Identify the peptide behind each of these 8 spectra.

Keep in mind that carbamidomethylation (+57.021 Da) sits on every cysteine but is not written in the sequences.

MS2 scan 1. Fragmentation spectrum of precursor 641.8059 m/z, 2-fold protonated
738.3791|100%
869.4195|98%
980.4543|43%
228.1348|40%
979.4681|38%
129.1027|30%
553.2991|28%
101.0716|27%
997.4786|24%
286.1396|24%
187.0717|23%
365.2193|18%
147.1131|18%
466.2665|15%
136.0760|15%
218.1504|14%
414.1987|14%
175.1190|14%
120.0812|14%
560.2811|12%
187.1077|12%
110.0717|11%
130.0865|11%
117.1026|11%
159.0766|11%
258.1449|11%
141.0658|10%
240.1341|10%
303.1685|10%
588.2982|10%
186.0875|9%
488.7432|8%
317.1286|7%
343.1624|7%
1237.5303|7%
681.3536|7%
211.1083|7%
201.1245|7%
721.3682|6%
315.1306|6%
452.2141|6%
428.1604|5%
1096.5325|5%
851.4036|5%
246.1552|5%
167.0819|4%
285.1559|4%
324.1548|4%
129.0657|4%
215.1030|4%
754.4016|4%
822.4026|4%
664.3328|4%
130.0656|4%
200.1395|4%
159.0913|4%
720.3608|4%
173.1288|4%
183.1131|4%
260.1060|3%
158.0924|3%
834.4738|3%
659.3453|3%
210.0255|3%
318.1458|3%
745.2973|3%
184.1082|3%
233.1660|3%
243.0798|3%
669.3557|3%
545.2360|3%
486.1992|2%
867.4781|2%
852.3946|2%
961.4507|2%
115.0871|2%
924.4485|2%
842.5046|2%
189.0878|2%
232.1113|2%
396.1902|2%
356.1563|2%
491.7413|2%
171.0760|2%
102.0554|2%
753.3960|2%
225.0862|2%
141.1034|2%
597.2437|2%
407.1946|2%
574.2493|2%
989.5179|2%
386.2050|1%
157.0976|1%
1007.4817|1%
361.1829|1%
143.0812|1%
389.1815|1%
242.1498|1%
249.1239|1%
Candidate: ADVQMGQSTFAK
Confidence: 99%
Next best: none close
Peak annotations: 738.3791 = y7 | 869.4195 = y8 | 980.4543 = y9-NH3 | 228.1348 = int VQ | 979.4681 = y9-H2O | 129.1027 = y1-H2O | 553.2991 = y5 | 101.0716 = imm Q | 997.4786 = y9 | 286.1396 = b3 | 187.0717 = b2 | 365.2193 = y3 | 147.1131 = y1 | 466.2665 = y4 | 218.1504 = y2 | 414.1987 = b4 | 120.0812 = imm F | 187.1077 = int DV-CO | 130.0865 = y1-NH3 | 159.0766 = a2 | 258.1449 = a3 | 186.0875 = int GQ | 317.1286 = int QMG | 343.1624 = int DVQ | 681.3536 = y6 | 201.1245 = y2-NH3 | 851.4036 = y8-H2O | 215.1030 = int DV | 664.3328 = y6-NH3 | 200.1395 = y2-H2O | 260.1060 = int QM | 158.0924 = int GQ-CO | 545.2360 = b5 | 852.3946 = y8-NH3 | 189.0878 = int ST | 232.1113 = int QM-CO | 396.1902 = b4-H2O | 171.0760 = int ST-H2O | 407.1946 = int STFA | 386.2050 = a4 | 361.1829 = y7-NH3²⁺ | 249.1239 = int TF

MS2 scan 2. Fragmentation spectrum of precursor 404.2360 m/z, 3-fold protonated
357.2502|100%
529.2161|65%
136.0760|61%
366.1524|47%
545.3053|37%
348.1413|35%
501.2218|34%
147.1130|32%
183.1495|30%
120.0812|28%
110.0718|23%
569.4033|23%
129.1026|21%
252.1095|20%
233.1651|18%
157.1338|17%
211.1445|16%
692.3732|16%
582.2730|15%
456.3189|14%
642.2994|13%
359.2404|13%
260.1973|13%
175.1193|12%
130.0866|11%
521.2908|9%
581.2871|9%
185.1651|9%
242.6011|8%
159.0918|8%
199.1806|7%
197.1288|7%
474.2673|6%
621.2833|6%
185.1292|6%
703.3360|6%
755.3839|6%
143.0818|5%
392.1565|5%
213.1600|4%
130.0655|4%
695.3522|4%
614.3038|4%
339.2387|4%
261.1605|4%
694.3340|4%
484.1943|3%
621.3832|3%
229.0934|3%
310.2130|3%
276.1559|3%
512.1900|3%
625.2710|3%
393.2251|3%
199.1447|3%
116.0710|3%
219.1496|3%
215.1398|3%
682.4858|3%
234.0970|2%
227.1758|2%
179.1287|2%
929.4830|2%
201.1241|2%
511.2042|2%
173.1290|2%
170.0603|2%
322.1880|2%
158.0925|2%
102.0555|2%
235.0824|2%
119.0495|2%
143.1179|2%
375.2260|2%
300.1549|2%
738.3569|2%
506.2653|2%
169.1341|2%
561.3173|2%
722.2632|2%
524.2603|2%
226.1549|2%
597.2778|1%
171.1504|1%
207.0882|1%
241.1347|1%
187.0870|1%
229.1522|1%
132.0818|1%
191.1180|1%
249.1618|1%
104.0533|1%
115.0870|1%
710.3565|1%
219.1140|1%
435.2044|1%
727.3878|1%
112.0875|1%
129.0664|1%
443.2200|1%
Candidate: HNNYILVPIK
Confidence: 99%
Next best: none close
Peak annotations: 357.2502 = y3 | 529.2161 = b4 | 136.0760 = imm Y | 366.1524 = b3 | 348.1413 = b3-H2O | 501.2218 = a4 | 147.1130 = y1 | 183.1495 = int PI-CO | 110.0718 = imm H | 569.4033 = y5 | 129.1026 = y1-H2O | 252.1095 = b2 | 211.1445 = int PI | 456.3189 = y4 | 642.2994 = b5 | 260.1973 = y2 | 130.0866 = y1-NH3 | 185.1651 = int LV-CO | 199.1806 = int IL-CO | 197.1288 = int VP | 755.3839 = b6 | 392.1565 = int NNY | 213.1600 = int LV | 614.3038 = a5 | 339.2387 = y3-H2O | 229.0934 = int NN | 310.2130 = int LVP | 512.1900 = b4-NH3 | 625.2710 = b5-NH3 | 682.4858 = y6 | 234.0970 = b2-H2O | 227.1758 = int IL | 179.1287 = y3²⁺ | 511.2042 = b4-H2O | 235.0824 = b2-NH3 | 738.3569 = b6-NH3 | 169.1341 = int VP-CO | 727.3878 = a6

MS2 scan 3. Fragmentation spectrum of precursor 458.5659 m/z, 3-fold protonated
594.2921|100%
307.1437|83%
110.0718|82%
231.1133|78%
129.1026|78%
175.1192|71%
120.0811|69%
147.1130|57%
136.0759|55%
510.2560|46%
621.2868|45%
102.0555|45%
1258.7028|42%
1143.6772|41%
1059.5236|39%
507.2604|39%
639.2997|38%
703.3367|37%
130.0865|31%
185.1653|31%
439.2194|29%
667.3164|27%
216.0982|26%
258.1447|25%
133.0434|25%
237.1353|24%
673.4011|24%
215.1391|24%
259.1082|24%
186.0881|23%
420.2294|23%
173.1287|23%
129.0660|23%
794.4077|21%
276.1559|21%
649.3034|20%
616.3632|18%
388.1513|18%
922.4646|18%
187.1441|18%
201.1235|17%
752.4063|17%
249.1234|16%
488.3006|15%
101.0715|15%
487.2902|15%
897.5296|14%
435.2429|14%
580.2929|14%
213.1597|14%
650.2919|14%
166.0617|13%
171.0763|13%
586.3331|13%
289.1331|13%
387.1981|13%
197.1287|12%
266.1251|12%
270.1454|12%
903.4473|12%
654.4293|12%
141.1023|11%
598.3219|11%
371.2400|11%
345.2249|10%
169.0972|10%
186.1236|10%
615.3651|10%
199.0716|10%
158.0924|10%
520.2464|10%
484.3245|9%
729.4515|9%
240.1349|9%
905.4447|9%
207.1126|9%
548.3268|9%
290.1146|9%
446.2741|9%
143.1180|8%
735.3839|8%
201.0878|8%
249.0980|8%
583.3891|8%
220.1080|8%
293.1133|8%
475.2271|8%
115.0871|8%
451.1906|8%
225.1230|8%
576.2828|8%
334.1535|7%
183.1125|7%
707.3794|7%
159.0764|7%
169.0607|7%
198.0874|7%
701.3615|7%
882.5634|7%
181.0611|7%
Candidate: TNVHQSLSSLCK
Confidence: 99%
Next best: none close
Peak annotations: 594.2921 = y5 | 307.1437 = y2 | 110.0718 = imm H | 129.1026 = y1-H2O | 147.1130 = y1 | 1059.5236 = y9 | 507.2604 = y4 | 130.0865 = y1-NH3 | 667.3164 = b6 | 216.0982 = b2 | 133.0434 = imm C(cam) | 420.2294 = y3 | 794.4077 = y7 | 649.3034 = b6-H2O | 922.4646 = y8 | 101.0715 = imm Q | 650.2919 = b6-NH3 | 289.1331 = y5-NH3²⁺ | 199.0716 = b2-NH3 | 905.4447 = y8-NH3 | 290.1146 = y2-NH3 | 576.2828 = y5-H2O | 707.3794 = y6 | 198.0874 = b2-H2O

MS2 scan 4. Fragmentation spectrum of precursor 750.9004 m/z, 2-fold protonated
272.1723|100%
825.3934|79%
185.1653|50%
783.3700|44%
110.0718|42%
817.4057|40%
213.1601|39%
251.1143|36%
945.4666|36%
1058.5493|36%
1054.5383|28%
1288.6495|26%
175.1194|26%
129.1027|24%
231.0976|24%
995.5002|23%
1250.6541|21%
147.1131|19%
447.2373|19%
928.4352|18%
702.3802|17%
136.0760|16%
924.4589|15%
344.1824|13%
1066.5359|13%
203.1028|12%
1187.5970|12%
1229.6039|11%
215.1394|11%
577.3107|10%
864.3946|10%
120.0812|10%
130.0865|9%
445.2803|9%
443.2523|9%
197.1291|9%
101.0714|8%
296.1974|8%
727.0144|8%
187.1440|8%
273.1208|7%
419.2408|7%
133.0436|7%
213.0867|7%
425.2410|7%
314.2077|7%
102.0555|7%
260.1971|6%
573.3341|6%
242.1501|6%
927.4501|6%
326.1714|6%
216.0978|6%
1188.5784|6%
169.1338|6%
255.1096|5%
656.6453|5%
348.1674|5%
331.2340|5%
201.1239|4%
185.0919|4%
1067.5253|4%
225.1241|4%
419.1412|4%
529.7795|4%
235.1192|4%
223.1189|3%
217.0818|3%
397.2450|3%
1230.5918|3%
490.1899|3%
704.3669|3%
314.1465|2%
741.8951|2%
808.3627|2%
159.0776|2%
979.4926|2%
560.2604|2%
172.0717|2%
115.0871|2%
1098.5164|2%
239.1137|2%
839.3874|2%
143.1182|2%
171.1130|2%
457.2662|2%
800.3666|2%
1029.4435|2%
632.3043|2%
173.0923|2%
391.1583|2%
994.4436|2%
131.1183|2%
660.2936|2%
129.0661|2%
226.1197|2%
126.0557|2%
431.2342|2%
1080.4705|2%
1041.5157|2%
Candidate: VLTELQDEQNAIK
Confidence: 99%
Next best: none close
Peak annotations: 185.1653 = a2 | 817.4057 = y7 | 213.1601 = b2 | 945.4666 = y8 | 1058.5493 = y9 | 1288.6495 = y11 | 129.1027 = y1-H2O | 147.1131 = y1 | 928.4352 = y8-NH3 | 702.3802 = y6 | 344.1824 = int LTE | 1187.5970 = y10 | 130.0865 = y1-NH3 | 445.2803 = y4 | 443.2523 = b4 | 101.0714 = imm Q | 296.1974 = b3-H2O | 425.2410 = b4-H2O | 314.2077 = b3 | 102.0555 = imm E | 260.1971 = y2 | 573.3341 = y5 | 927.4501 = y8-H2O | 326.1714 = int LTE-H2O | 331.2340 = y3 | 529.7795 = y9²⁺ | 314.1465 = int QNA | 741.8951 = prec-H2O²⁺ | 457.2662 = int LTEL | 1041.5157 = y9-NH3

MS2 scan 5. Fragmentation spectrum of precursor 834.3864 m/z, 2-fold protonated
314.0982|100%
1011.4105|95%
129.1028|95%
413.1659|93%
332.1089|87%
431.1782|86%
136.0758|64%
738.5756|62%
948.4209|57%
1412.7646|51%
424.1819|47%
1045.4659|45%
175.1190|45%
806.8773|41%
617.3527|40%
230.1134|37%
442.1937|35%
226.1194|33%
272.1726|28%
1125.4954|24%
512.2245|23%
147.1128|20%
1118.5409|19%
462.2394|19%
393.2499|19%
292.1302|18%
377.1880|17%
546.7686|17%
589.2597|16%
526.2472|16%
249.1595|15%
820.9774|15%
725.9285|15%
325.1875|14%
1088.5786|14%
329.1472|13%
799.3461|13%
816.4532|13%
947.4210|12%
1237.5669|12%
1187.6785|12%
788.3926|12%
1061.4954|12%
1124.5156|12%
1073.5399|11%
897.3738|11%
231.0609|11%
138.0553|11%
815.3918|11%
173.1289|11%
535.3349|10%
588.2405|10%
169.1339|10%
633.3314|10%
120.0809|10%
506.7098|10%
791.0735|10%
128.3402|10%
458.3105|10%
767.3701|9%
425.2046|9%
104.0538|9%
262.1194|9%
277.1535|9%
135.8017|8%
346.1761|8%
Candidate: DDTVLLNGGGDVAM(ox)M(ox)K
Confidence: 99%
Next best: none close
Peak annotations: 314.0982 = b3-H2O | 1011.4105 = y10 | 129.1028 = y1-H2O | 413.1659 = b4-H2O | 332.1089 = b3 | 431.1782 = b4 | 512.2245 = y4 | 147.1128 = y1 | 377.1880 = y3-CH4SO | 526.2472 = b5-H2O | 329.1472 = int GGDV | 947.4210 = y10-CH4SO | 1237.5669 = y12 | 1124.5156 = y11 | 897.3738 = y9 | 231.0609 = b2 | 104.0538 = imm M

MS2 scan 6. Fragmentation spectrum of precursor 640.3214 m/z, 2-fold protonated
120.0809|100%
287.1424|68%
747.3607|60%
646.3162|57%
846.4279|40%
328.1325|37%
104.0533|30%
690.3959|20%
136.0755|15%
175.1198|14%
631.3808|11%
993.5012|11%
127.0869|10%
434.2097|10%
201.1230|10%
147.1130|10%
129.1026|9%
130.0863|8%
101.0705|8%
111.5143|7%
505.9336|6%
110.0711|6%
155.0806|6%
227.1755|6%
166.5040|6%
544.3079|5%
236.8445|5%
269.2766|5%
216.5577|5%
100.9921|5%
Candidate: (ac)-MLFVTPTGESR
Confidence: 99%
Next best: none close
Peak annotations: 120.0809 = imm F | 287.1424 = b2 | 747.3607 = y7 | 646.3162 = y6 | 846.4279 = y8 | 104.0533 = imm M | 175.1198 = y1 | 993.5012 = y9 | 434.2097 = b3 | 201.1230 = int VT

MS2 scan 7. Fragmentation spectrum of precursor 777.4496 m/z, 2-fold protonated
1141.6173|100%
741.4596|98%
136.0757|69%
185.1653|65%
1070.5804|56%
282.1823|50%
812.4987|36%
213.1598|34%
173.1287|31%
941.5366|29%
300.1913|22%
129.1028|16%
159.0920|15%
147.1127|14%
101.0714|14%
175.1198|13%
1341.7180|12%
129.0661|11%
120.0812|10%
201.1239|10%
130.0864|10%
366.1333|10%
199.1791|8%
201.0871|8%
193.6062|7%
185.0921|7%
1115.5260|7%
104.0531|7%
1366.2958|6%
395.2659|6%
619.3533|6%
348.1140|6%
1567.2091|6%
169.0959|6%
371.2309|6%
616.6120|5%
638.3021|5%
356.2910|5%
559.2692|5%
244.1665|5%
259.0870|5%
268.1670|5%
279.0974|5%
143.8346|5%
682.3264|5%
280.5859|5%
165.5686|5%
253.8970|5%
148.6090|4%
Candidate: VISIAEEAPLTAALR
Confidence: 99%
Next best: none close
Peak annotations: 1141.6173 = y11 | 741.4596 = y7 | 185.1653 = a2 | 1070.5804 = y10 | 282.1823 = b3-H2O | 812.4987 = y8 | 213.1598 = b2 | 173.1287 = int IS-CO | 941.5366 = y9 | 300.1913 = b3 | 175.1198 = y1 | 1341.7180 = y13 | 201.1239 = int IS | 201.0871 = int AE | 395.2659 = b4-H2O | 169.0959 = int AP | 371.2309 = y7²⁺

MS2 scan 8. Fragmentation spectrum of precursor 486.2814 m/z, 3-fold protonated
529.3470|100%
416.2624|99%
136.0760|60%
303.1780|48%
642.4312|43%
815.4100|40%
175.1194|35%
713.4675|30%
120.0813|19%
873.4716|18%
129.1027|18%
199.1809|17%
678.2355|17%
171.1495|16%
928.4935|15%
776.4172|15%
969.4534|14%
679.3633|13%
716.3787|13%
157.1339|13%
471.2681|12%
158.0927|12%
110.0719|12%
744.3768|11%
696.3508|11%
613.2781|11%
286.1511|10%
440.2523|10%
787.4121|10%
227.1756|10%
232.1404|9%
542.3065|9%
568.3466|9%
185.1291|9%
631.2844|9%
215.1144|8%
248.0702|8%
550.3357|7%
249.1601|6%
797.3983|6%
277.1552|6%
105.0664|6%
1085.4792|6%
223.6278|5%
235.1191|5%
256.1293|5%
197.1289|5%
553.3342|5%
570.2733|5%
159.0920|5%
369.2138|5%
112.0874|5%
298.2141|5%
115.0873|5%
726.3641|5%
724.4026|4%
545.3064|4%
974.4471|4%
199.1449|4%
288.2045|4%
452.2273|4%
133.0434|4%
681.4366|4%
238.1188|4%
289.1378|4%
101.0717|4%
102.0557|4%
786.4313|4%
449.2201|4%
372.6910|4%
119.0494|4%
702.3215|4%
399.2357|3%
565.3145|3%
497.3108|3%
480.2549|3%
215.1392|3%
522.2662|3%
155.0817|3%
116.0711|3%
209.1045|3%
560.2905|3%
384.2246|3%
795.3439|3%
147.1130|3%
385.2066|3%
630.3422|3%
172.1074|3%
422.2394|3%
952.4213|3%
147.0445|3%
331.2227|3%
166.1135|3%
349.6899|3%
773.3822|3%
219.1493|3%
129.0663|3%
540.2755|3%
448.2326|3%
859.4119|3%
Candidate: SCKPGTIAIILAGR
Confidence: 99%
Next best: none close
Peak annotations: 529.3470 = y5 | 416.2624 = y4 | 303.1780 = y3 | 642.4312 = y6 | 815.4100 = b8 | 175.1194 = y1 | 713.4675 = y7 | 199.1809 = int II-CO | 928.4935 = b9 | 716.3787 = a7 | 157.1339 = int IA-CO | 158.0927 = y1-NH3 | 744.3768 = b7 | 613.2781 = b6-H2O | 286.1511 = y3-NH3 | 440.2523 = int PGTIA | 787.4121 = a8 | 227.1756 = int II | 232.1404 = y2 | 185.1291 = int IA | 631.2844 = b6 | 215.1144 = y2-NH3 | 248.0702 = b2 | 797.3983 = b8-H2O | 256.1293 = int PGT | 197.1289 = int TI-H2O | 553.3342 = int PGTIAI | 369.2138 = int PGTI | 112.0874 = imm R-NH3 | 298.2141 = int IAI | 726.3641 = b7-H2O | 133.0434 = imm C(cam) | 238.1188 = int PGT-H2O | 101.0717 = int AG-CO | 372.6910 = b7²⁺ | 399.2357 = y4-NH3 | 215.1392 = int TI | 155.0817 = int PG | 384.2246 = int KPGT | 129.0663 = int AG

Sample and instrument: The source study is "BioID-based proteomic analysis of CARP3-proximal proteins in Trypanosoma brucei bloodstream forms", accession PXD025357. The sample material stems from Trypanosoma brucei. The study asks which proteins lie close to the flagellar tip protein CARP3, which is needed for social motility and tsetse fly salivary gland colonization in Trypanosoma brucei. The proteins were cleaved with trypsin. Spectrometer: Q Exactive. Fragment peaks have been charge-reduced to 1+ wherever their charge could be determined.